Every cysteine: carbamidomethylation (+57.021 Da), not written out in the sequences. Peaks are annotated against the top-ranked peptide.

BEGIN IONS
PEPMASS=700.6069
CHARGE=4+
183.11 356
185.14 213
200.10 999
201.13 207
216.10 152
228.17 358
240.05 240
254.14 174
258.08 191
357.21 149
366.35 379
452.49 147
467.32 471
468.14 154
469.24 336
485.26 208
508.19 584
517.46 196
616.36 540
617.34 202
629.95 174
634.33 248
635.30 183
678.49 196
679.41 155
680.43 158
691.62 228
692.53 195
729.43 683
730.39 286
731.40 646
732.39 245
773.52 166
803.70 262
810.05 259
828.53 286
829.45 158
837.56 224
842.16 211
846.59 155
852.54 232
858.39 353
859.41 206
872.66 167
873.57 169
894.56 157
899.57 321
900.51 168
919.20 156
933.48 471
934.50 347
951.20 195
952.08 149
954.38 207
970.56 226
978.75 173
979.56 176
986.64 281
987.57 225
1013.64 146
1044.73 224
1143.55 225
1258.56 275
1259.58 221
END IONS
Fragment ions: y2 +VK(+8) (254.14), y4 +SQ (469.24), y5 +F (616.36), y6 +L (729.43), y7 +V (828.53), y8 +A (899.57), y9 +N (1013.64), y17²⁺ (919.20), y19²⁺ +NH (1044.73), b2 +NL (228.17), b3 +E (357.21), b4 +Q (485.26), b17²⁺ (951.20), b18²⁺ +A (986.64), b4-H2O (467.32), a2 (200.10), b15²⁺ or y23³⁺ (858.39), b4-H2O M+1 (468.14), y5 M+1 (617.34), y6 M+1 (730.39), y7 M+1 (829.45), y8 M+1 (900.51)
Likeliest peptide: NLEQQVNHSQQGHTNANAVLFSQVK(+8) (confidence 0.99)
PTMs: a heavy SILAC label on K25 | Formula: C112[13C]6H187N37[15N]2O40 | Calculated monoisotopic mass: 2798.3940 Da | Precursor mass error: +1.6 ppm | Intensity explained: 41% | Species: Homo sapiens | Precursor neutral mass: 2798.398 Da

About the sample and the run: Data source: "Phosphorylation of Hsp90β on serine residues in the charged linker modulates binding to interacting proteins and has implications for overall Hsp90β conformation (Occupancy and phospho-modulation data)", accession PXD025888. The biological material was derived from Homo sapiens. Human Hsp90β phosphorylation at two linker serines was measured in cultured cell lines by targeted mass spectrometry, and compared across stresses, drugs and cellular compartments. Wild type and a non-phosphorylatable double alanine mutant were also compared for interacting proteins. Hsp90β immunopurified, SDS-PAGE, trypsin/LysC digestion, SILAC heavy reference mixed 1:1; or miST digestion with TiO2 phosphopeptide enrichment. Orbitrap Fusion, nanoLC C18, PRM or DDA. Run on Orbitrap Fusion. Fragments were measured at unit resolution, so match them within 0.5 m/z.